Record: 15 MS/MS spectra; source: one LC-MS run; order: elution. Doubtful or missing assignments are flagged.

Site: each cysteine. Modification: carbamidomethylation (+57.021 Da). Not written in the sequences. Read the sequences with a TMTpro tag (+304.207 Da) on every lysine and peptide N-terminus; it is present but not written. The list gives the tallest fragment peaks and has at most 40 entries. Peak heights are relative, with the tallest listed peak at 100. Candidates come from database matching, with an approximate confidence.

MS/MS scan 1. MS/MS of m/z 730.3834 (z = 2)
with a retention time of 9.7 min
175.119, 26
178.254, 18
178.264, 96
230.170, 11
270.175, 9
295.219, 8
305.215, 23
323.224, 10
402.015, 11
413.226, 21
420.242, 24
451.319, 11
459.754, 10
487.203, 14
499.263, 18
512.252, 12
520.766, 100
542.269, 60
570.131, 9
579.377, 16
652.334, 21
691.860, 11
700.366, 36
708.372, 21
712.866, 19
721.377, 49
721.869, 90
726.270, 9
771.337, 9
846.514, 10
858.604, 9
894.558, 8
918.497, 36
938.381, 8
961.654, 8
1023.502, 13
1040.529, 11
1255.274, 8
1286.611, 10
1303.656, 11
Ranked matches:
#1 DLRNDEHTR (prob. 0.95)
Precursor error: +1.5 ppm
Share of listed intensity explained: 56%
Cleavages seen: 5 of 8
Protein match: Transforming protein RhoA (Rhoa, Q9QUI0)
Identified fragments: y1 175.119 | cleaved tag 305.215 | y3 413.226 | b1 420.242 | b5^2 459.754 | internal-LRND 499.263 | y8-NH3^2 512.252 | y8^2 520.766 | y4 542.269 | precursor-H2O^2 721.377 | precursor-NH3^2 721.869 | y6 771.337 | b5 918.497 | y8-NH3 1023.502 | y8 1040.529

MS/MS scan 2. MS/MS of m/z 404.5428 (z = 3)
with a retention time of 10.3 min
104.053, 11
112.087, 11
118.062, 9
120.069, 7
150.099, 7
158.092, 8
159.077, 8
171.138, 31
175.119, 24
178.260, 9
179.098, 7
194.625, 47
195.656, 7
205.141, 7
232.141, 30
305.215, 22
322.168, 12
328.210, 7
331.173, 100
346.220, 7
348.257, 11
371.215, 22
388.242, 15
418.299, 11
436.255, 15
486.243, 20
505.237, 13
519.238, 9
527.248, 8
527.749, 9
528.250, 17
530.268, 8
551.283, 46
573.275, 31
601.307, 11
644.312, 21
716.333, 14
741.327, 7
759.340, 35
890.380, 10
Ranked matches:
#1 MDASDRGR (prob. 0.99)
Precursor error: +1.4 ppm
Share of listed intensity explained: 68%
Cleavages seen: 5 of 7
Protein match: Aldehyde dehydrogenase, mitochondrial (Aldh2, P47738)
Identified fragments: imm. M 104.053 | imm. R-NH3 112.087 | y1-NH3 158.092 | internal-AS 159.077 | y1 175.119 | y3^2 194.625 | y2 232.141 | cleaved tag 305.215 | y6-H2O^2 322.168 | y6^2 331.173 | y3-NH3 371.215 | y3 388.242 | b1 436.255 | y4-NH3 486.243 | b2 551.283 | y5-NH3 573.275 | y6-NH3 644.312 | y7-NH3 759.340

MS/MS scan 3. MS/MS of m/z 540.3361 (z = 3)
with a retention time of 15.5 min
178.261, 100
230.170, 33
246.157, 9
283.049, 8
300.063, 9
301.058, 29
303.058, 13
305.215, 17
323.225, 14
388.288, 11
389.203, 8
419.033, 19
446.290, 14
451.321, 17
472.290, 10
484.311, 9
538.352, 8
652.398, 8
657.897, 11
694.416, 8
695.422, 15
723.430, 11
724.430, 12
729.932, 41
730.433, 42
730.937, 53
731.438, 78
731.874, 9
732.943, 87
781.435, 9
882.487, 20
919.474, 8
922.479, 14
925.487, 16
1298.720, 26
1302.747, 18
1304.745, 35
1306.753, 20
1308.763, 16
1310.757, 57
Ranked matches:
#1 KTEGGSK (prob. 0.90)
Precursor error: -0.4 ppm
Share of listed intensity explained: 9%
Cleavages seen: 5 of 6
Protein match: MKIAA0297 protein (Tecpr2, Q6ZQE1)
Identified fragments: cleaved tag 305.215 | y1 451.321 | b3^2 484.311 | y2 538.352 | y4 652.398 | y5 781.435 | y6 882.487

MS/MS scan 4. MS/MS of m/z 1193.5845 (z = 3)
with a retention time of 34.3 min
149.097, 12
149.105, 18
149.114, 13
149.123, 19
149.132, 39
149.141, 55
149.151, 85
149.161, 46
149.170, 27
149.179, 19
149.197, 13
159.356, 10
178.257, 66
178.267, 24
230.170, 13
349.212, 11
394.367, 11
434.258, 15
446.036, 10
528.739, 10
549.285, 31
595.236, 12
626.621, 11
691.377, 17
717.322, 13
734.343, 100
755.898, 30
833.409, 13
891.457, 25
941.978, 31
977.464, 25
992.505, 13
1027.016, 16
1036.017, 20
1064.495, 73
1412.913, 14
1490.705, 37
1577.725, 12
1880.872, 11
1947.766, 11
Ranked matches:
#1 EDKSPSEESTTTTSPESISGSVPSSGSSGR (prob. 0.90)
Precursor error: -1.3 ppm
Share of listed intensity explained: 45%
Cleavages seen: 11 of 29
Protein match: UV excision repair protein RAD23 homolog A (Rad23a, P54726)
Identified fragments: b1 434.258 | b2 549.285 | b7^2 691.377 | y8-NH3 717.322 | y8 734.343 | b8^2 755.898 | y9 833.409 | b11-H2O^2 891.457 | b12-H2O^2 941.978 | y11 977.464 | b13-H2O^2 992.505 | b14-H2O^2 1036.017 | y12 1064.495 | y16 1490.705 | y17 1577.725 | y20 1880.872

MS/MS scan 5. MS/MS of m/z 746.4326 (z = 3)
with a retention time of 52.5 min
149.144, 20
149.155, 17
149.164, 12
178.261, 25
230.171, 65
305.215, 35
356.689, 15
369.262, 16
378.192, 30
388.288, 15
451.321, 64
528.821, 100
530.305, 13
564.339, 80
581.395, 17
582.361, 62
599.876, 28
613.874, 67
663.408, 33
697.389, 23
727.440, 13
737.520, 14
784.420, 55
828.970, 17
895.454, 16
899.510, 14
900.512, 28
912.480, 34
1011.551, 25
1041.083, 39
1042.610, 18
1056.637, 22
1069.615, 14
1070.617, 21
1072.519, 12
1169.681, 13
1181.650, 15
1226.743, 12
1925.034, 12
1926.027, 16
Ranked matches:
#1 KFGDAVVQSDMK (prob. 0.99)
Precursor error: +2.3 ppm
Share of listed intensity explained: 60%
Cleavages seen: 9 of 11
Identified fragments: cleaved tag 305.215 | b1^2 369.262 | y1 451.321 | b4^2 528.821 | b5^2 564.339 | y2 582.361 | b6^2 613.874 | b7^2 663.408 | y3 697.389 | b8^2 727.440 | b1 737.520 | y4 784.420 | y5-NH3 895.454 | y5 912.480 | y6 1011.551 | b4 1056.637 | y8 1181.650 | b6 1226.743

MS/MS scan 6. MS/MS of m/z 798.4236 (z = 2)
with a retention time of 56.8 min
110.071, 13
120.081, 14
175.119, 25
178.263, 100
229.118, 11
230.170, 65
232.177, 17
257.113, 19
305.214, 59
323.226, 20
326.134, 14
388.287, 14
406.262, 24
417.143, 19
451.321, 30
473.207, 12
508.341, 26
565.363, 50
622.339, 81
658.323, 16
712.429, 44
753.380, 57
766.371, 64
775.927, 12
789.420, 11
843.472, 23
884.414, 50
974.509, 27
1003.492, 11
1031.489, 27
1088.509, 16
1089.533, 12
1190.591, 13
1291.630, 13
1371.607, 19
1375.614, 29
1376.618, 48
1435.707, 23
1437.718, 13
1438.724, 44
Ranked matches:
#1 TTDMMFGGK (prob. 0.99)
Precursor error: -1.1 ppm
Share of listed intensity explained: 49%
Cleavages seen: 8 of 8
Protein match: Putative adenosylhomocysteinase 3 (Ahcyl2, Q68FL4)
Identified fragments: imm. F 120.081 | cleaved tag 305.214 | b1 406.262 | y1 451.321 | y2 508.341 | y3 565.363 | b3 622.339 | y4 712.429 | b4 753.380 | precursor-H2O^2 789.420 | y5 843.472 | b5 884.414 | y6 974.509 | a6 1003.492 | b6 1031.489 | b7 1088.509 | y7 1089.533 | y8 1190.591

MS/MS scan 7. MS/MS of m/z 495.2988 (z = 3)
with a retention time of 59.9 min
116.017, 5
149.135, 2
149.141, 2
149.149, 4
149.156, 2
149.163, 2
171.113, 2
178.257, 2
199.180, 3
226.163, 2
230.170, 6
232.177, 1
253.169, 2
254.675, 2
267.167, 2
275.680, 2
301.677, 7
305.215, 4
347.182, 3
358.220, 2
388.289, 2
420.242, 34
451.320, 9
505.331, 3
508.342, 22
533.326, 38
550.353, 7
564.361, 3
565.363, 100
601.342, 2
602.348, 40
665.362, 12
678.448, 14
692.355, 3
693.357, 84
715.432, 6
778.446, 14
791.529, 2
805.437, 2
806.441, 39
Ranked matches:
#1 DICLIGGK (prob. 0.99)
Precursor error: +1.4 ppm
Share of listed intensity explained: 78%
Cleavages seen: 7 of 7
Protein match: von Willebrand factor A domain-containing protein 8 (Vwa8, Q8CC88)
Identified fragments: internal-IG 171.113 | y1^2 226.163 | y2^2 254.675 | cleaved tag 305.215 | b1 420.242 | y1 451.320 | a2 505.331 | y2 508.342 | b2 533.326 | y3 565.363 | a3 665.362 | y4 678.448 | b3 693.357 | a4 778.446 | y5 791.529 | b4 806.441

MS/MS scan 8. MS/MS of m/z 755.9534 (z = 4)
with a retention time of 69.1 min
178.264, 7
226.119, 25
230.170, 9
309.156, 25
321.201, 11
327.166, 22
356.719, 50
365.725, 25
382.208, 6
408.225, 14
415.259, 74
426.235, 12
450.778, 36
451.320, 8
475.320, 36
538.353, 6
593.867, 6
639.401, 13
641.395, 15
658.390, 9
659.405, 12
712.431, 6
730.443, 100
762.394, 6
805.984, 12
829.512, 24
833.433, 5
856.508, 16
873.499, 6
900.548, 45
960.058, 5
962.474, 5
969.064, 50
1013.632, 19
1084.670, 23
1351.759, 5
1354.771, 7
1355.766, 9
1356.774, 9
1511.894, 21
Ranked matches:
#1 GLPSAVALAPQTVPVEKDTSK (prob. 0.99)
Precursor error: +3.5 ppm
Share of listed intensity explained: 65%
Cleavages seen: 15 of 20
Protein match: Nascent polypeptide-associated complex subunit alpha, muscle-specific form (Naca, P70670)
Identified fragments: internal-PQ 226.119 | internal-PQT-H2O 309.156 | internal-PQT 327.166 | internal-PQTV 426.235 | y1 451.320 | b2 475.320 | y2 538.353 | y5^2 593.867 | y3 639.401 | b4-H2O 641.395 | y6^2 658.390 | b4 659.405 | b5-H2O 712.431 | b5 730.443 | y9^2 805.984 | b6 829.512 | y10^2 856.508 | internal-PVEKD 873.499 | b7 900.548 | y12-H2O^2 960.058 | y12^2 969.064 | b8 1013.632 | b9 1084.670 | y8 1511.894

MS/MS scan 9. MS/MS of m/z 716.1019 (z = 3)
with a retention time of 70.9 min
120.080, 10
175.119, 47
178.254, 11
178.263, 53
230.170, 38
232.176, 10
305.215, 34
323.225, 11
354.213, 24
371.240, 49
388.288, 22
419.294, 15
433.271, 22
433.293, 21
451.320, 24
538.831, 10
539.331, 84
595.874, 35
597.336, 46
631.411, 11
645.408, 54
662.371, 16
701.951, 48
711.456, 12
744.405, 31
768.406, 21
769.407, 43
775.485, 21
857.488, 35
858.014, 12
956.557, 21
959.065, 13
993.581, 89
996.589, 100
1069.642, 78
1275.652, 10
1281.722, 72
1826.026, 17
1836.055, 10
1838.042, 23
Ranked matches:
#1 QKPDIVLFPEPVR (prob. 0.99)
Precursor error: +1.5 ppm
Share of listed intensity explained: 56%
Cleavages seen: 9 of 12
Protein match: Titin (Ttn, A2ASS6)
Identified fragments: imm. F 120.080 | y1 175.119 | cleaved tag 305.215 | y3-NH3 354.213 | y3 371.240 | b1 433.271 | b2^2 433.293 | b4^2 539.331 | b5^2 595.874 | y5 597.336 | b6^2 645.408 | b7^2 701.951 | y6 744.405 | b8^2 775.485 | y7 857.488 | y8 956.557 | y9 1069.642 | y11 1281.722

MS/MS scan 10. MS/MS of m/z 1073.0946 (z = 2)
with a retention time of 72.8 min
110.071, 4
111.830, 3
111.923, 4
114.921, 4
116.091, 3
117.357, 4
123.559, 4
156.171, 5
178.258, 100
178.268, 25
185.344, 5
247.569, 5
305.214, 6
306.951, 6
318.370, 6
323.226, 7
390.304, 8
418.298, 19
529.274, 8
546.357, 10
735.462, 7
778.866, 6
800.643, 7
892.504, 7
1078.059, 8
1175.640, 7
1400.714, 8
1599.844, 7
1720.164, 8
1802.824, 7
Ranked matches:
#1 IQAQFAQLGQLNPQER (prob. 0.90)
Precursor error: +3.9 ppm
Share of listed intensity explained: 24%
Cleavages seen: 5 of 15
Identified fragments: cleaved tag 305.214 | a1 390.304 | b1 418.298 | y4 529.274 | b2 546.357 | b5 892.504 | y12 1400.714 | y14 1599.844

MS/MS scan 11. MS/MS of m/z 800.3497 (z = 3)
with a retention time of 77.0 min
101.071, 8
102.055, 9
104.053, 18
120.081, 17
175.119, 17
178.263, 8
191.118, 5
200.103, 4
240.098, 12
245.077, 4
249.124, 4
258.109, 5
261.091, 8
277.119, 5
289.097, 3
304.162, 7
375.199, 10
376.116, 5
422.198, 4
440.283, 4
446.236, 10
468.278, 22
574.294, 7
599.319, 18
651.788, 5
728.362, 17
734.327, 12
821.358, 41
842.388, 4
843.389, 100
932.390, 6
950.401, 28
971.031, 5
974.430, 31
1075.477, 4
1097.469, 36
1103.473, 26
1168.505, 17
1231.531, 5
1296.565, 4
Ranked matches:
#1 YMEDMEQAFESCQAAER (prob. 0.99)
Precursor error: +3.0 ppm
Share of listed intensity explained: 94%
Cleavages seen: 16 of 16
Protein match: Protein kinase C and casein kinase II substrate protein 3 (Pacsin3, Q99JB8)
Identified fragments: imm. Q 101.071 | imm. E 102.055 | imm. M 104.053 | imm. F 120.081 | y1 175.119 | internal-QA 200.103 | internal-EQ-H2O 240.098 | internal-ED 245.077 | internal-FE-CO 249.124 | internal-EQ 258.109 | internal-ME 261.091 | internal-FE 277.119 | internal-CQ 289.097 | y2 304.162 | y3 375.199 | internal-MED 376.116 | a1 440.283 | y4 446.236 | b1 468.278 | y5 574.294 | b2 599.319 | b3 728.362 | y6 734.327 | y7 821.358 | b4 843.389 | y8-H2O 932.390 | y8 950.401 | b5 974.430 | a6 1075.477 | y9 1097.469 | b6 1103.473 | y10 1168.505 | b7 1231.531 | y11 1296.565

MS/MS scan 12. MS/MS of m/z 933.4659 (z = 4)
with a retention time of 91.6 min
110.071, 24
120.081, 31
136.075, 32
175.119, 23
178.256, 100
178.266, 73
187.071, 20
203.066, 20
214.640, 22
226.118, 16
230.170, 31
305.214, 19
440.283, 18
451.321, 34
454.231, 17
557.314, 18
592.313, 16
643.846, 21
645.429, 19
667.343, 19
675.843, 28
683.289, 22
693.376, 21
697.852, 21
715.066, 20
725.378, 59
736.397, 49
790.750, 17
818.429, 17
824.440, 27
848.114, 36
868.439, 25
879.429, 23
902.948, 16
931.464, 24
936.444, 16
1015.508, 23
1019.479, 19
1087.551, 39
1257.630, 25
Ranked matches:
#1 DYLGDFIEHYAQLGPSQPPDLAQAQDEPRR (prob. 0.90)
Precursor error: -0.1 ppm
Share of listed intensity explained: 38%
Cleavages seen: 11 of 29
Protein match: Transcriptional activator protein Pur-alpha (Pura, P42669)
Identified fragments: imm. H 110.071 | imm. F 120.081 | imm. Y 136.075 | y1 175.119 | y3^2 214.640 | cleaved tag 305.214 | y4 557.314 | y10^2 592.313 | b9^2 697.852 | y20^3 725.378 | b5 868.439 | y16^2 902.948 | y17^2 931.464 | b6 1015.508 | y20^2 1087.551 | b8 1257.630

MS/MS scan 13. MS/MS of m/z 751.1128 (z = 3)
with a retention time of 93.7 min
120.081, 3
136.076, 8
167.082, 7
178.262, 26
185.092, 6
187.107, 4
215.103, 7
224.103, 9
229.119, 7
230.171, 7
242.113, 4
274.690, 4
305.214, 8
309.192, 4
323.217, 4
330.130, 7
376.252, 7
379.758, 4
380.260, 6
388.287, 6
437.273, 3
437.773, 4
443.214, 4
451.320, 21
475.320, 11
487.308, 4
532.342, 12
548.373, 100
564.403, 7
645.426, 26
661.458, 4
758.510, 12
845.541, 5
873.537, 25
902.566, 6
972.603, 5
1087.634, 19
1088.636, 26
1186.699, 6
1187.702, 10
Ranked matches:
#1 AVGLLDVDVYGPSIPK (prob. 0.99)
Precursor error: +2.0 ppm
Share of listed intensity explained: 80%
Cleavages seen: 14 of 15
Protein match: Iron-sulfur cluster transfer protein NUBPL (Nubpl, Q9CWD8)
Identified fragments: imm. Y 136.076 | internal-PS-H2O 167.082 | internal-PS 185.092 | internal-DV-CO 187.107 | internal-DV 215.103 | internal-GPS-H2O 224.103 | internal-LD 229.119 | internal-GPS 242.113 | y2^2 274.690 | cleaved tag 305.214 | internal-DVD 330.130 | b1 376.252 | internal-LDVD 443.214 | y1 451.320 | b2 475.320 | b3 532.342 | y2 548.373 | b4 645.426 | y3 661.458 | b5 758.510 | y5 845.541 | b6 873.537 | y6 902.566 | b7 972.603 | b8 1087.634 | b8 iso1 1088.636 | b9 1186.699

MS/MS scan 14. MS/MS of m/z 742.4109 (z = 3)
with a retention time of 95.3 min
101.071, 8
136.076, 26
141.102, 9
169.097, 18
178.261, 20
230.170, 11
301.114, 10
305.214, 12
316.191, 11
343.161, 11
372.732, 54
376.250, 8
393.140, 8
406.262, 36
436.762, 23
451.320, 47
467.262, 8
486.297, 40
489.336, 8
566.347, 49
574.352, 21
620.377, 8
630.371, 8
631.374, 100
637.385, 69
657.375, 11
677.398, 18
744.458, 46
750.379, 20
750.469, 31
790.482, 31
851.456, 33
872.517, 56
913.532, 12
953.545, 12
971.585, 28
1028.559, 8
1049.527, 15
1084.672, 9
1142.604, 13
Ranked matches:
#1 MAAGDLGELLVPHMPTIR (prob. 0.60)
#2 anything else (prob. 0.40)
Identified fragments: cleaved tag 305.214 | y8-NH3^2 467.262 | y4 486.297 | b5 750.379 | y7 851.456 | b8 1049.527
Likely co-fragmented peptide: TPAGLQVLNDYLADK/3 at m/z 742.76, with y1 451.320 | y2 566.347 | b3 574.352 | b4 631.374 | y3 637.385 | b5 744.458 | y4 750.469 | b6 872.517 | y5 913.532 | b7 971.585 | y6 1028.559 | b8 1084.672 | y7 1142.604

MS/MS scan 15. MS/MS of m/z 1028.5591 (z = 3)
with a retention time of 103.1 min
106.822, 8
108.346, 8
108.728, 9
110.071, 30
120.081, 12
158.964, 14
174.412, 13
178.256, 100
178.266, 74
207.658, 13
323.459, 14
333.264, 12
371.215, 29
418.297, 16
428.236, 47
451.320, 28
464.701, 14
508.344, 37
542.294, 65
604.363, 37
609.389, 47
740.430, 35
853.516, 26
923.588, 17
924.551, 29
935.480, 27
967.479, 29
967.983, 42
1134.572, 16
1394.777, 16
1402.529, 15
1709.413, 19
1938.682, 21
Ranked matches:
#1 KADCTITM[Oxidation]ADSDLLALMTGK (prob. 0.90)
Precursor error: +0.7 ppm
Share of listed intensity explained: 32%
Cleavages seen: 8 of 19
Protein match: Sterol carrier protein 2 (Scp2, P32020)
Identified fragments: y1 451.320 | y2 508.344 | y3 609.389 | y4 740.430 | y5 853.516 | b3 923.588 | y6 924.551 | b12^2 967.479 | b12^2 iso1 967.983

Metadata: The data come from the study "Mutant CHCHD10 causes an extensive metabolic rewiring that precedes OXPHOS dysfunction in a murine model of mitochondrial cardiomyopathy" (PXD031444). This sample is of Mus musculus origin. Sample conditions: material: heart. Proteins were cut into peptides with trypsin. Instrument: Orbitrap Fusion Lumos, HCD.